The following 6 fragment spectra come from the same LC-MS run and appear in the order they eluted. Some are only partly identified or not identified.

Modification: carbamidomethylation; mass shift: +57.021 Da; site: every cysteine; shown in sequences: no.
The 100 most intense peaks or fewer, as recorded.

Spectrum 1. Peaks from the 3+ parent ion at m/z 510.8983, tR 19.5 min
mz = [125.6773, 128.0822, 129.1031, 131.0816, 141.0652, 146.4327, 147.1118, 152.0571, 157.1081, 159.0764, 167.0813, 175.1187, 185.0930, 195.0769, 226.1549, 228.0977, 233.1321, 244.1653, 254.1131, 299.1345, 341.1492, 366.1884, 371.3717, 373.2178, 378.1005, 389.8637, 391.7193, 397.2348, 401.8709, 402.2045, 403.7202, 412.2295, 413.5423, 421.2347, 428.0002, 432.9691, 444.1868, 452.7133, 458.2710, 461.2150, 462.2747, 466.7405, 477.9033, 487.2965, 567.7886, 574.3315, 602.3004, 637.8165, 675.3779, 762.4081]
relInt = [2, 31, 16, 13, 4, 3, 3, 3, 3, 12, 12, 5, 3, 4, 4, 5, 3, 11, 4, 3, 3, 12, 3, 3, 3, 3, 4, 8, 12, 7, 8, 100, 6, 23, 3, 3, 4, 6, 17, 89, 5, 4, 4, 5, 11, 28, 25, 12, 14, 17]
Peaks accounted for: 147.1118 is y1 +K | 244.1653 is y2 +P | 487.2965 is y4 +SR | 574.3315 is y5 +S | 675.3779 is y6 +T | 762.4081 is y7 +S | 567.7886 is y11++ | 159.0764 is b2 +AS | 129.1031 is y1-H2O | 226.1549 is y2-H2O | 466.7405 is y9-H2O++ | 602.3004 is y12-H3PO4++ | 637.8165 is y13-H3PO4++ | 141.0652 is b2-H2O | 299.1345 is b4-H3PO4 | 131.0816 is a2
Likeliest peptide: ASAS(+79.97)PSTSSTSSRPK 98%
Mods: phosphorylation on S4 | Formula: C57H100N19O28P | Monoisotopic mass: 1529.6723 Da | Precursor mass error: +0.5 ppm | Protein match: Phosphatase and actin regulator 2 (PHACTR2, O75167) | Position in protein: 234-248 | Protein's organism: Homo sapiens

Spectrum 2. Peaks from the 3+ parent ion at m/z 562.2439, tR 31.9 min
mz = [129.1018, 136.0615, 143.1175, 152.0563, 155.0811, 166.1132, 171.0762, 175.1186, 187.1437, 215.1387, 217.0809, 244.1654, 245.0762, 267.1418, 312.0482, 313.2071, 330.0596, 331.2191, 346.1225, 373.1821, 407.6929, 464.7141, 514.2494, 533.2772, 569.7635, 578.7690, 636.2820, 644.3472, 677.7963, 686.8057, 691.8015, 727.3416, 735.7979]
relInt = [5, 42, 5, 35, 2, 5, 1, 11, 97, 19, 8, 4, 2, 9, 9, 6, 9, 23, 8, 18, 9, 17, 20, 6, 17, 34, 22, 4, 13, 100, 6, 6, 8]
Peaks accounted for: 175.1186 is y1 +R | 331.2191 is y2 +R | 166.1132 is y2++ | 533.2772 is y4 +SD | 267.1418 is y4++ | 373.1821 is y6++ +PD | 735.7979 is y12++ | 215.1387 is b2 +TL | 313.2071 is y2-H2O | 727.3416 is y6-H2O | 407.6929 is y7-H3PO4++ | 464.7141 is y8-H3PO4++ | 514.2494 is y9-H3PO4++ | 578.7690 is y10-H3PO4++ | 636.2820 is y11-H3PO4++ | 686.8057 is y12-H3PO4++ | 187.1437 is a2 | 217.0809 is internal-TD | 245.0762 is internal-DE | 346.1225 is internal-TDE
Likeliest peptide: TLTDEVNS(+79.97)PDSDRR 99%
Mods: phosphorylation on S8 | Formula: C63H106N21O31P | Monoisotopic mass: 1683.7101 Da | Precursor mass error: -0.1 ppm | Protein match: SWI/SNF complex subunit SMARCC2 (SMARCC2, Q8TAQ2) | Position in protein: 276-289 | Protein's organism: Homo sapiens

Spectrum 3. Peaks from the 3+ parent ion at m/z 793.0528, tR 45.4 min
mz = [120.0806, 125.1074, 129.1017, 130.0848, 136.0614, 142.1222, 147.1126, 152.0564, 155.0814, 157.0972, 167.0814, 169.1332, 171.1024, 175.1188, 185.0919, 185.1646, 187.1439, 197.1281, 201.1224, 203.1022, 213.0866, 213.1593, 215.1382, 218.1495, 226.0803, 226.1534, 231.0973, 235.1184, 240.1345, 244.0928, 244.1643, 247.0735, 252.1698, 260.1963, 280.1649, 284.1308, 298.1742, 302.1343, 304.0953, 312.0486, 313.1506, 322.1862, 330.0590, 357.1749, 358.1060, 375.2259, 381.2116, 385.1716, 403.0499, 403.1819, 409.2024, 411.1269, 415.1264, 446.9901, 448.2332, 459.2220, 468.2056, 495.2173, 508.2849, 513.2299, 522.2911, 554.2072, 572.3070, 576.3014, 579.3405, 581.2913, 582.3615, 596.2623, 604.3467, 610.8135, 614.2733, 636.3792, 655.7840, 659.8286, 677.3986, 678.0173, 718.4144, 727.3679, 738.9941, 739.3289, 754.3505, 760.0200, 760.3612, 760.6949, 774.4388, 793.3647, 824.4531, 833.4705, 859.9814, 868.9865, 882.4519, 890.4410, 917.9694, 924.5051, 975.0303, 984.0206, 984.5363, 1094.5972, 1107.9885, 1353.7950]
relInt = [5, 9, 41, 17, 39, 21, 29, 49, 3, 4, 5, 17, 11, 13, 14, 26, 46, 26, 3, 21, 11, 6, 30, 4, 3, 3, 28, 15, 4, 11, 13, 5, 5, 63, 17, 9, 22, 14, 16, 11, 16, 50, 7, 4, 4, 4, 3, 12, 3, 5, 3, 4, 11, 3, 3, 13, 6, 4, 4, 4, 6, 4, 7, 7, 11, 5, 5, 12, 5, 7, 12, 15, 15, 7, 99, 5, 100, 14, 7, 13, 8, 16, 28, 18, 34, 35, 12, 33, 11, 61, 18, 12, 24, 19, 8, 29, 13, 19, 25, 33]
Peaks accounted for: 147.1126 is y1 +K | 260.1963 is y2 +L | 375.2259 is y3 +D | 522.2911 is y4 +F | 718.4144 is y6 +PV | 215.1382 is b2 +LT | 129.1017 is y1-H2O | 130.0848 is y1-NH3 | 579.3405 is y10-H3PO4++ | 1353.7950 is y12-H3PO4 | 677.3986 is y12-H3PO4++ | 882.4519 is y15-H3PO4++ | 917.9694 is y16-H3PO4++ | 197.1281 is b2-H2O | 298.1742 is b3-H2O | 727.3679 is b7-H2O | 187.1439 is a2 | 302.1343 is internal-TEA | 403.1819 is internal-TTEA | 411.1269 is internal-TQT(+79.97) | 459.2220 is internal-PVFD | 572.3070 is internal-PVFDL | 120.0806 is imm(F)
Likeliest peptide: LTTEATQT(+79.97)PVS(+79.97)NKKPVFDLK 80% / LTTEAT(+79.97)QTPVS(+79.97)NKKPVFDLK 20%
Protein match: Nucleolar and spindle-associated protein 1 (NUSAP1, Q9BXS6) | Position in protein: 342-361 | Protein's organism: Homo sapiens

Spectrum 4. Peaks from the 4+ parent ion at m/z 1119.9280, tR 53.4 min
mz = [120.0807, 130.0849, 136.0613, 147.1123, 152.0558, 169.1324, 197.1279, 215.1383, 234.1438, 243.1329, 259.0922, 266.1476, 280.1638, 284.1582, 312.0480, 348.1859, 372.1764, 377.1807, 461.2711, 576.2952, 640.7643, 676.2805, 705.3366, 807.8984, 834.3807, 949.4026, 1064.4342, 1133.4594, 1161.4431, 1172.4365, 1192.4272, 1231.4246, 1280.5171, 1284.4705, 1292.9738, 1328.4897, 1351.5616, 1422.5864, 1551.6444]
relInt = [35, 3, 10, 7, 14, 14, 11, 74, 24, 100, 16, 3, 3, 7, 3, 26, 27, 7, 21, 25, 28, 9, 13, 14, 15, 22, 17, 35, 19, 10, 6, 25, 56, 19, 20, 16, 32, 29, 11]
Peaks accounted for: 147.1123 is y1 +K | 234.1438 is y2 +S | 348.1859 is y3 +N | 461.2711 is y4 +L | 576.2952 is y5 +D | 705.3366 is y6 +E | 834.3807 is y7 +E | 949.4026 is y8 +D | 1064.4342 is y9 +D | 1231.4246 is y10 +S(+79.97) | 243.1329 is b2 +IE | 372.1764 is b3 +E | 130.0849 is y1-NH3 | 1133.4594 is y10-H3PO4 | 1280.5171 is y11-H3PO4 | 640.7643 is y11-H3PO4++ | 1351.5616 is y12-H3PO4 | 676.2805 is y12-H3PO4++ | 1422.5864 is y13-H3PO4 | 1551.6444 is y14-H3PO4 | 215.1383 is a2 | 169.1324 is internal-PV-CO | 197.1279 is internal-PV | 259.0922 is internal-EE | 266.1476 is internal-PVS-H2O | 284.1582 is internal-PVS | 120.0807 is imm(F)
Likeliest peptide: IEEPVSMEMDNHMSDKDESCYDNAEAAFS(+79.97)DDEEDLNSK 90%
Mods: phosphorylation on S29 | Formula: C177H267N46O80PS4 | Monoisotopic mass: 4475.6859 Da | Precursor mass error: -0.7 ppm | Protein match: Integrator complex subunit 3 (INTS3, Q68E01) | Position in protein: 509-546 | Protein's organism: Homo sapiens

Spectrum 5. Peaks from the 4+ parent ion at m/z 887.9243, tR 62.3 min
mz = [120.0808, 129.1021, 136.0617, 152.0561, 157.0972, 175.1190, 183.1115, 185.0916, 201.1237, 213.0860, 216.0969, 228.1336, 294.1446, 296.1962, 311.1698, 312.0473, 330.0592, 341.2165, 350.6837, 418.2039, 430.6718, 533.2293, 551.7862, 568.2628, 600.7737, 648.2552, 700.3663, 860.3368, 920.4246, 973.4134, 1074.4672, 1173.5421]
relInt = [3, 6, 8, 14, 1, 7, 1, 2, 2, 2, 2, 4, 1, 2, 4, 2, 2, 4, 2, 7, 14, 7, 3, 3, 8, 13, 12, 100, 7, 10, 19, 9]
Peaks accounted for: 175.1190 is y1 +R | 418.2039 is y3 +NE | 533.2293 is y4 +D | 648.2552 is y5 +D | 860.3368 is y7 +PD | 430.6718 is y7++ | 973.4134 is y8 +I | 1074.4672 is y9 +T | 1173.5421 is y10 +V | 920.4246 is b8 | 568.2628 is b10++ +NT | 129.1021 is internal-GV-CO | 157.0972 is internal-GV | 183.1115 is internal-VT-H2O | 185.0916 is internal-PD-CO | 201.1237 is internal-VT | 213.0860 is internal-PD | 216.0969 is internal-NT | 228.1336 is internal-IN | 311.1698 is internal-PNV | 341.2165 is internal-LNI
Likeliest peptide: KINSS(+79.97)PNVNTTASGVEDLNIIQVTIPDDDNER 65% / KINS(+79.97)SPNVNTTASGVEDLNIIQVTIPDDDNER 20% / anything else 15%
Protein match: General transcription factor II-I (GTF2I, P78347) | Position in protein: 827-858 | Protein's organism: Homo sapiens

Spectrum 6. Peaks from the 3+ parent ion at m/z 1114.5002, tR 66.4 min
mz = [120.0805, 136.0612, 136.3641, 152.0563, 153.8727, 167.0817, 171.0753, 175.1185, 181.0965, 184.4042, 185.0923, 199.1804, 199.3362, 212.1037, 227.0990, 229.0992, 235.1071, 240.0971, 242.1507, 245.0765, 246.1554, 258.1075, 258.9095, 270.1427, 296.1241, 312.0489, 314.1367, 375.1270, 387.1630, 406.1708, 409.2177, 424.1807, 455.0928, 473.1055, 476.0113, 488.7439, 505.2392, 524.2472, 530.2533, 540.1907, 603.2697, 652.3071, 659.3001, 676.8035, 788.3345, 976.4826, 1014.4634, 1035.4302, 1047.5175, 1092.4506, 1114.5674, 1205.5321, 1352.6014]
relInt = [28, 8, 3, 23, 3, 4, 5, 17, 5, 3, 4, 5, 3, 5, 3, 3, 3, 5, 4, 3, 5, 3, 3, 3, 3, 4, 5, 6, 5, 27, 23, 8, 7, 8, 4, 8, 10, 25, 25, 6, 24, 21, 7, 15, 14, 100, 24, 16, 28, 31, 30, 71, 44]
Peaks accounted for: 175.1185 is y1 +R | 246.1554 is y2 +A | 409.2177 is y3 +Y | 524.2472 is y4 +D | 652.3071 is y5 +Q | 976.4826 is y8 +PNL | 488.7439 is y8++ | 1047.5175 is y9 +A | 424.1807 is b4 | 1035.4302 is b10 | 1092.4506 is b11 +G | 1205.5321 is b12 +L | 603.2697 is b12++ | 1352.6014 is b13 +F | 676.8035 is b13++ | 406.1708 is b4-H2O | 505.2392 is b5-H2O | 212.1037 is internal-NP | 235.1071 is internal-FS | 242.1507 is internal-LQ | 120.0805 is imm(F)
Likeliest peptide: (-17.03)-QNPTVGSHCAGLFSTSVLGGS(+79.97)SSAPNLQDYAR 25% / (-17.03)-QNPTVGSHCAGLFSTSVLGGSS(+79.97)SAPNLQDYAR 25% / (-17.03)-QNPTVGSHCAGLFSTSVLGGSSS(+79.97)APNLQDYAR 20% / (-17.03)-QNPTVGSHCAGLFSTS(+79.97)VLGGSSSAPNLQDYAR 10% / anything else 20%

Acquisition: Sample source (organism): Homo sapiens. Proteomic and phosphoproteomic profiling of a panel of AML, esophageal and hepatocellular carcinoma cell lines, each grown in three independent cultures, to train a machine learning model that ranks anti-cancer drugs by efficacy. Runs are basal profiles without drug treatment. Sample conditions: material: cancer cell line. The peptides come from proteins digested with trypsin. Which instrument? Q Exactive Plus.